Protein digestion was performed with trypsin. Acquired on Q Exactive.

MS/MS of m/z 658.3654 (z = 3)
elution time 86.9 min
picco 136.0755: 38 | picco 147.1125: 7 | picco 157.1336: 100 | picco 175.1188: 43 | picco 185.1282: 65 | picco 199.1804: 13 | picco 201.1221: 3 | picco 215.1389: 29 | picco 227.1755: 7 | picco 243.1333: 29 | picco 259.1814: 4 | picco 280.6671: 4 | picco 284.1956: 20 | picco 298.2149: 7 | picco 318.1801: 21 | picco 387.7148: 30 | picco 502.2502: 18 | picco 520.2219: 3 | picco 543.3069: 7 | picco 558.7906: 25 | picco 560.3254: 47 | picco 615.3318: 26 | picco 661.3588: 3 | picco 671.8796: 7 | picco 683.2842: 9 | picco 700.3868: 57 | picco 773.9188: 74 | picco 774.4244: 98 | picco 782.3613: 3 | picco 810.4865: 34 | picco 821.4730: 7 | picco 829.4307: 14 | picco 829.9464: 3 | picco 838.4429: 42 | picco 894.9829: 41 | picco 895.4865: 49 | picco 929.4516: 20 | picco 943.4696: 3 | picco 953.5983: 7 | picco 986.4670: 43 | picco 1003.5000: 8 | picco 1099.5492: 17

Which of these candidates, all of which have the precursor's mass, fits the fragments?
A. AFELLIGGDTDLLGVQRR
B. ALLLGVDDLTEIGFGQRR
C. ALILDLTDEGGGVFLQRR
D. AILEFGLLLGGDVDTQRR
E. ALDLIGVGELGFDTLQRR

Candidate D: AILEFGLLLGGDVDTQRR.

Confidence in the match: 99%
Explained peaks: 157.1336 (a2+) | 774.4244 (y6+) | 773.9188 (y14++) | 185.1282 (b2+) | 700.3868 (y13++) | 895.4865 (y16++ iso1) | 560.3254 (y4+) | 175.1188 (y1+) | 986.4670 (y9-NH3+) | 838.4429 (y15++) | 894.9829 (y16++) | 387.7148 (y6++) | 215.1389 (internal-LE-CO) | 243.1333 (internal-LE) | 615.3318 (y11++) | 558.7906 (y10++) | 318.1801 (internal-FGL) | 929.4516 (y8-NH3+) | 284.1956 (internal-GLL) | 502.2502 (y9++) | 1099.5492 (y10-NH3+) | 829.4307 (y15-H2O++) | 199.1804 (internal-IL-CO) | 1003.5000 (y9+) | 227.1755 (internal-IL) | 298.2149 (b3+) | 543.3069 (y4-NH3+) | 671.8796 (y12++) | 280.6671 (y4++)